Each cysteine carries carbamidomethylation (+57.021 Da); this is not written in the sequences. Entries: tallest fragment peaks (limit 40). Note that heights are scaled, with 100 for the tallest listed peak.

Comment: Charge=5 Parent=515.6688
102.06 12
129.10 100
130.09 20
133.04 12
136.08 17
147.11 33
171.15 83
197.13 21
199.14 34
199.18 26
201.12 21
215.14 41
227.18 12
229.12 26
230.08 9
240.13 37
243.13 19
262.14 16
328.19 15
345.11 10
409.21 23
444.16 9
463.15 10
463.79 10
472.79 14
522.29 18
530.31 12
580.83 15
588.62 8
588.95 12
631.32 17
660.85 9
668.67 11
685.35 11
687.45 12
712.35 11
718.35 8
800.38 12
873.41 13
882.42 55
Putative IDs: {"VVELLEKPACDCTDEKAKELVK": 0.99}
Modifications: only the fixed ones
Molecular formula: C110H188N28O38S2
Cleavages seen: 11 of 21
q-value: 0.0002
Species: Clostridioides difficile
Precursor neutral mass: 2573.308 Da
Order taken from the database: L4-E6, P8-C10, E15-K16, A17-V21
What each peak is:
mz,ion
147.11,y1
687.45,y6
472.79,y8(2+)
530.31,y9(2+)
580.83,y10(2+)
660.85,y11(2+)
718.35,y12(2+)
882.42,y15(2+)
588.62,y15(3+)
631.32,y16(3+)
199.14,b2
328.19,b3
129.10,y1-H2O
130.09,y1-NH3
463.79,y8-H2O(2+)
873.41,y15-H2O(2+)
171.15,a2
199.18,LL-CO internal
201.12,VE-CO internal
215.14,EL-CO internal
227.18,LL internal
229.12,VE internal
243.13,EL internal
444.16,PACD internal
102.06,imm. E
133.04,imm. C(cam)
588.95,y15(3+) 13C

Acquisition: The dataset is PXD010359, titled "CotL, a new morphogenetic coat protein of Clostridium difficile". Sampled organism(s): Clostridioides difficile 630. Recorded for this sample: strain: 630; material: spores; extract: total spore proteins, urea 8 M. Enzymatic digestion was performed using trypsin. Instrument used: Q Exactive HF. Fragmentation used: HCD.